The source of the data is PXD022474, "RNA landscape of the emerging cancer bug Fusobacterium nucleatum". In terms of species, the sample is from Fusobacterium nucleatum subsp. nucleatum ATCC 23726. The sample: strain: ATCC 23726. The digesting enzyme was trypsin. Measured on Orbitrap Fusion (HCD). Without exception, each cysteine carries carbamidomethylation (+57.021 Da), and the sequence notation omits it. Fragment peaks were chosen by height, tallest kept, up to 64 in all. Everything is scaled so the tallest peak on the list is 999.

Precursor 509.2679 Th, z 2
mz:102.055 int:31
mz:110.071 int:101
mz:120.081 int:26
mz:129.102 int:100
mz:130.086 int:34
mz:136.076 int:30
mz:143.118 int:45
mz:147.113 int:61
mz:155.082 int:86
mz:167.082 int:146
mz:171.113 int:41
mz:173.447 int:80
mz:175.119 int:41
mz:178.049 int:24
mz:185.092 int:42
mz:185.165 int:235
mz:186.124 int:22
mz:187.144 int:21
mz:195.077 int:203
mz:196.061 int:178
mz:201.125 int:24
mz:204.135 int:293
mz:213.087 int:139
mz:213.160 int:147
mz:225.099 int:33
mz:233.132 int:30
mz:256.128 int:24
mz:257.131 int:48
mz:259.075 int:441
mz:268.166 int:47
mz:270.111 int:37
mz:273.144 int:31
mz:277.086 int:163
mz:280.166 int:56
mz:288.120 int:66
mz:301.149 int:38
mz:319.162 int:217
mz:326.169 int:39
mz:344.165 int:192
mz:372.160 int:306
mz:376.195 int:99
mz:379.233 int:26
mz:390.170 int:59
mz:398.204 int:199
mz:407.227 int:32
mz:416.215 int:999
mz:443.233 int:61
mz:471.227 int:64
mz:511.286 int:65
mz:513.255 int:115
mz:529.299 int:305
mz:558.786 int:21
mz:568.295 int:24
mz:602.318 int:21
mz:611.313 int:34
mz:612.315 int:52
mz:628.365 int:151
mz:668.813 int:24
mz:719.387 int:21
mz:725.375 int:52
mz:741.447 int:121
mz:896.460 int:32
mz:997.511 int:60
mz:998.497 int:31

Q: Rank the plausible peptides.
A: EM[Oxidation]IVLPN[Deamidated]GK [0.99]

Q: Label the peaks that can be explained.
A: 416.215 y_4, 259.075 b_2-H2O, 372.160 b_3-H2O, 529.299 y_5, 204.135 y_2, 185.165 int. IV-CO, 319.162 y_3, 398.204 y_4-H2O, 277.086 b_2, 628.365 y_6, 213.160 int. IV, 213.087 b_2-CH4SO, 741.447 y_7, 129.102 y_1-H2O, 471.227 b_4-H2O, 147.113 y_1, 390.170 b_3, 326.169 b_3-CH4SO, 301.149 y_3-H2O, 270.111 int. PN[Deamidated]G, 130.086 y_1-NH3, 102.055 a_1, 186.124 y_2-H2O, 602.318 b_5

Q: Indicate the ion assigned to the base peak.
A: At m/z 416.215 the ion is y_4, which denotes the last 4 residues (PNGK), charge 1+.